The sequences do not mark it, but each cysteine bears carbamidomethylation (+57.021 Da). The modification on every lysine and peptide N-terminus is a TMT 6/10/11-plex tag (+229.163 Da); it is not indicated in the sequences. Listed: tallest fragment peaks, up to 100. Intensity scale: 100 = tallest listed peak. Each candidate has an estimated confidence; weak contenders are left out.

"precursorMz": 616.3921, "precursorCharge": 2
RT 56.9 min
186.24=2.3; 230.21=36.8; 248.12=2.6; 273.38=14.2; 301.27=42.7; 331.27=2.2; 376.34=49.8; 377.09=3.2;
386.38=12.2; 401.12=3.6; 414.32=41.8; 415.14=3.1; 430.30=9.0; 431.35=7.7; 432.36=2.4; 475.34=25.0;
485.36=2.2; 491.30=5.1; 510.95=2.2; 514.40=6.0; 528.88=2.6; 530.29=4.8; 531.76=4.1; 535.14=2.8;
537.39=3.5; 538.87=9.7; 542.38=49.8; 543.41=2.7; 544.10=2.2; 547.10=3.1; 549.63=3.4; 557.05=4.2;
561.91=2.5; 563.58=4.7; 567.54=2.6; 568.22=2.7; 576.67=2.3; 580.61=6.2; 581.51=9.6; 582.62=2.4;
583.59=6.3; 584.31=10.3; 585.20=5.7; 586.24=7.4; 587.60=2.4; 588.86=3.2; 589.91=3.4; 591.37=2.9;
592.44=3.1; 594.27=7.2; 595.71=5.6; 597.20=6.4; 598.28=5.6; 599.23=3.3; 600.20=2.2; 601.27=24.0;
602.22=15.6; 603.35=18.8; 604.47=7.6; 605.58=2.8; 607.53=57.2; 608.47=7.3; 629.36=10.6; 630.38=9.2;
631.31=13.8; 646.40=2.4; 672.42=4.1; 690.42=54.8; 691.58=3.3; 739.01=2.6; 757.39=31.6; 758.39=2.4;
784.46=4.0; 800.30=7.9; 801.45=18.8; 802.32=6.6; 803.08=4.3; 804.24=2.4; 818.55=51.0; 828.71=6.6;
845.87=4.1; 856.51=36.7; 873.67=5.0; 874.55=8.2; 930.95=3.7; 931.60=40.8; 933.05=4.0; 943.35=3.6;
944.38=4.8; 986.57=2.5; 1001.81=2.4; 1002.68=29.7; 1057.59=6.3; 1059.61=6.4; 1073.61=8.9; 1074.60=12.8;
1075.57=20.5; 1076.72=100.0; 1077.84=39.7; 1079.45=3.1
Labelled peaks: 376.34 is y1, 475.34 is y2, 603.35 is y3, 690.42 is y4, 818.55 is y5, 931.60 is y6, 301.27 is b1, 414.32 is b2, 542.38 is b3, 629.36 is b4, 757.39 is b5, 856.51 is b6, 672.42 is y4-H2O, 801.45 is y5-NH3, 386.38 is a2, 514.40 is a3, 607.53 is precursor-H2O^2, 415.14 is b2 13C, 543.41 is b3 13C, 604.47 is y3 13C, 691.58 is y4 13C, 758.39 is b5 13C, 802.32 is y5-NH3 13C
Top candidate: AIQSQVK
Probability: 99%
Mods: only the fixed ones
Chemical formula: C49[13C]8H100N12[15N]2O15
Monoisotopic mass: 1230.7702 Da
Precursor mass error: -0.4 ppm
Matched intensity: 49%
Bonds covered: 6 of 6
Measured neutral mass: 1230.770 Da
Residues the ladder does not order: none

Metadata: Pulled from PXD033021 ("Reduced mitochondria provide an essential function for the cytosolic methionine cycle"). Taxon: Paratrimastix pyriformis. Experimental condition: material: cells; tmt channels: differential centrifugation subcellular fractions (LOPIT). Cleaved with trypsin. Spectra were acquired by CID fragmentation; the instrument was Orbitrap Fusion. Expect fragment mass errors of up to 0.5 m/z.